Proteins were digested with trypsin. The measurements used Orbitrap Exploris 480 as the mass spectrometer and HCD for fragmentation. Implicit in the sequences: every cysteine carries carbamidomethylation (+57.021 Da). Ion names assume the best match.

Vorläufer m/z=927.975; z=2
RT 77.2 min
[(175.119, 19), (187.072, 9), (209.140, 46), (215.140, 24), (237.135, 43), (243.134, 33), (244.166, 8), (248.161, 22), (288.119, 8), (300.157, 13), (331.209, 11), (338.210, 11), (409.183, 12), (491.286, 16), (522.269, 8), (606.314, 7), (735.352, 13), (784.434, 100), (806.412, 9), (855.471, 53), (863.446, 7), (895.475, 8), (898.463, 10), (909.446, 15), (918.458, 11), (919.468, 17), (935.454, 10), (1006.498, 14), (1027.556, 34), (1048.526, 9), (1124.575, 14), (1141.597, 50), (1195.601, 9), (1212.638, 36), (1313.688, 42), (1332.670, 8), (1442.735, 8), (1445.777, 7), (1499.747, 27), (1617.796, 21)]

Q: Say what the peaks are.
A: y1 (175.12), y3 (331.21), y7 (784.43), y8 (855.47), y10 (1027.56), y11 (1141.60), y12 (1212.64), y13 (1313.69), y14 (1442.74), y15 (1499.75), b2 (243.13), y11-NH3 (1124.58), y12-NH3 (1195.60), b3-H2O (338.21), a2 (215.14), precursor-NH3^2 (919.47), int GE (187.07), int GET (288.12), int LGE (300.16)

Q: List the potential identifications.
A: {"ELLGETANTAAPLNEGVR": 0.90}
Further peaks fit a co-eluting peptide: HVGDLGNIEAIEDSGVTK, 2+, precursor 927.47. Ions: b2 (237.14), y2 (248.16), b4 (409.18), y5 (491.29), b5 (522.27), y6 (606.31), y7 (735.35), b10 (1006.50), y10 (1048.53), y13 (1332.67), y16 (1617.80)